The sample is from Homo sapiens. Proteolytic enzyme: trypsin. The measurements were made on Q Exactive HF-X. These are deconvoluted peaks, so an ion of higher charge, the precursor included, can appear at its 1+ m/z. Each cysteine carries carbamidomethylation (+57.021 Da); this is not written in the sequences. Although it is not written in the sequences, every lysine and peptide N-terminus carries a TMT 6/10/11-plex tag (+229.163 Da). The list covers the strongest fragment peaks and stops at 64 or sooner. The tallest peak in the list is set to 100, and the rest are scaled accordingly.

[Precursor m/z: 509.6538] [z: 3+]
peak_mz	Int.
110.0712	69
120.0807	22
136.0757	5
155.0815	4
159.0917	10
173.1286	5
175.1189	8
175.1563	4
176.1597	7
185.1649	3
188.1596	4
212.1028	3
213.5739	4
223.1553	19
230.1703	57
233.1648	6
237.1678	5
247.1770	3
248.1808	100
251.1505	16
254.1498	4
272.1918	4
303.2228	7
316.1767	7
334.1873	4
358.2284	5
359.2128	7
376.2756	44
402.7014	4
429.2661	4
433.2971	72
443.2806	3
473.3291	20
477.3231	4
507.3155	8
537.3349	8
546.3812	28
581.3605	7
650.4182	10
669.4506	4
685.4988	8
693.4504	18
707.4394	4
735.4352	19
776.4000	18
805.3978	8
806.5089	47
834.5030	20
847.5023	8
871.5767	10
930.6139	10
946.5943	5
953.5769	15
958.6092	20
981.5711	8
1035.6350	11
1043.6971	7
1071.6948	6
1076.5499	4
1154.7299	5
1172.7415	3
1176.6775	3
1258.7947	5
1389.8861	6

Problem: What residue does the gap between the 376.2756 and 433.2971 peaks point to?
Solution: Between the peaks lies a gap of 57.0215, matching glycine (G), for which the residue mass is 57.0215.

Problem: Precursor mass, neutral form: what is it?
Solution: 1525.940 Da [(m/z − 1.00728) × 3].

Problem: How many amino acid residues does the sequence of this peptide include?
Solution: 10 residues in total.

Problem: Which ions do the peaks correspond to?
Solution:
- 376.2756: y1
- 433.2971: y2
- 546.3812: y3
- 693.4504: y4
- 946.5943: y7
- 581.3605: b3
- 735.4352: b5
- 834.5030: b6
- 981.5711: b7
- 359.2128: b5-H2O^2
- 707.4394: a5
- 806.5089: a6
- 953.5769: a7
- 254.1498: internal PGV
- 110.0712: H immonium
- 120.0807: F immonium
- 230.1703: whole tag

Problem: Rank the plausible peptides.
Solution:
#1 HLTPGVFIGK (99%)

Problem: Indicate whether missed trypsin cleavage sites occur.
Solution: Zero missed sites.

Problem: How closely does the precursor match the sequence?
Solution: Taking 509.6535 as the calculated m/z, the error equals +0.6 ppm.

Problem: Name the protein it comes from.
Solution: Periostin (POSTN, Q15063), residues 566 to 575.

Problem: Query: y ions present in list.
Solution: y1, y2, y3, y4 and y7.